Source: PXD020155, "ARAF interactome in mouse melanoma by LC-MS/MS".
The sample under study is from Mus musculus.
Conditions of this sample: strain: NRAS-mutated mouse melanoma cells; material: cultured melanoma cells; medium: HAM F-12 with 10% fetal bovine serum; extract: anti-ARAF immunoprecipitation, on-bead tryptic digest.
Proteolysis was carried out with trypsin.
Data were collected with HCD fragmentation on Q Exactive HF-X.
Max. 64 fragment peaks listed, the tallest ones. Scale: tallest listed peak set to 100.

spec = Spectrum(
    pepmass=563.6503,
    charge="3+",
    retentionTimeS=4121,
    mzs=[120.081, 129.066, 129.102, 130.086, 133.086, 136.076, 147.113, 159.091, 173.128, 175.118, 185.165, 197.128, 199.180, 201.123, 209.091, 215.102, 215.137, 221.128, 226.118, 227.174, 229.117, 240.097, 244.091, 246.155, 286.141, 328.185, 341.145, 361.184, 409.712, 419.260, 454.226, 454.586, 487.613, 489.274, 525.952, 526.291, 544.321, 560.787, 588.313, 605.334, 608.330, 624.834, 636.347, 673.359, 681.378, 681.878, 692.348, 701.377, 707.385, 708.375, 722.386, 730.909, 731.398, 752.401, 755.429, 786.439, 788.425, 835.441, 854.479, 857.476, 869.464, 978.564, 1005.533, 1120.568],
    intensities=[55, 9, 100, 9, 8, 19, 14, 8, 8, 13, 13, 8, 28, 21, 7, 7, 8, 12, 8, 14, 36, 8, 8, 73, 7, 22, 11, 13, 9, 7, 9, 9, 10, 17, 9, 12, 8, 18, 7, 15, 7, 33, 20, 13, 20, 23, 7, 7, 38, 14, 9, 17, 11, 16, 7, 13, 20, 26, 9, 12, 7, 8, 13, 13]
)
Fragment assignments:
mz,ion
175.12,y1 +R
246.16,y2 +A
361.18,y3 +D
489.27,y4 +K
636.35,y5 +F
707.39,y6 +A
835.44,y7 +Q
1005.53,y9 +AV
1120.57,y10 +D
560.79,y10 2+
624.83,y11 2+ +K
681.38,y12 2+ +L
454.59,y12 3+
730.91,y13 2+ +V
487.61,y13 3+
788.43,y14 2+ +D
525.95,y14 3+
229.12,b2 +ID
328.19,b3 +V
755.43,b7
722.39,b13 2+
409.71,y7-NH3 2+
201.12,a2
215.10,int DV
120.08,imm(F)
526.29,y14 3+ isotope
681.88,y12 2+ isotope
Interpretation: IDVLKDAVQAFKDAR
Match confidence: 0.99
Lower-ranked matches: -
Theoretical neutral mass: 1687.9257 Da; Mass error: +2.0 ppm; Explained intensity: 54%; Cleavages seen: 14 of 14; Protein: Serum response factor-binding protein 1 (Srfbp1, Q9CZ91); Location: 123-137; Protein's organism: Mus musculus; Precursor neutral mass: 1687.929 Da; Order not shown by the fragments: none